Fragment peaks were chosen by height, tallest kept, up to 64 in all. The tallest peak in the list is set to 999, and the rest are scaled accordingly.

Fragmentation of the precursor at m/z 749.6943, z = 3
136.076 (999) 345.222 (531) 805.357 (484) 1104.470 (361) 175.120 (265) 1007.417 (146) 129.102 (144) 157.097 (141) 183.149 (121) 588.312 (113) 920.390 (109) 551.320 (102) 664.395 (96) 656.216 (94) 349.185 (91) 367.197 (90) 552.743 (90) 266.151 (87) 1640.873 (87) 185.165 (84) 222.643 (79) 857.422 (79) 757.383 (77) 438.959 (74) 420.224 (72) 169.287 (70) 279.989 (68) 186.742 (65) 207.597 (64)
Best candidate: LPPATALGTASYPSDGC[+57.0215]GADGLR
Posterior probability: 90%
Calculated mass: 2246.0637 Da
Mass error: -1.2 ppm
Share of listed intensity explained: 74%
Bond coverage: 10 of 22
Organism: Homo sapiens
Observed mass: 2246.061 Da
Residues whose order the peaks leave open: L1-A6, G8-Y12, G16-C17, A19-D20, G21-L22
Interpreted peaks: 175.120 = y1; 345.222 = y3; 266.151 = y5²⁺; 588.312 = y6; 805.357 = y8; 920.390 = y9; 1007.417 = y10; 1104.470 = y11; 552.743 = y11²⁺; 551.320 = b6; 664.395 = b7; 183.149 = a2; 367.197 = PPAT internal; 136.076 = immonium Y

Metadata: The specimen is from Homo sapiens. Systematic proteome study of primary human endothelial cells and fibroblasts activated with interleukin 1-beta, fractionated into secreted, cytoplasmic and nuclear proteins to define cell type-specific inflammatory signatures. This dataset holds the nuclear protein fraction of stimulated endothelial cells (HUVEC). Sample details: strain: HUVEC (primary human umbilical vein endothelial cells); material: endothelial cells; treatment: interleukin 1-beta; extract: nuclear protein fraction; method: label-free DDA, Q Exactive. Digested with trypsin. Fragmented by HCD.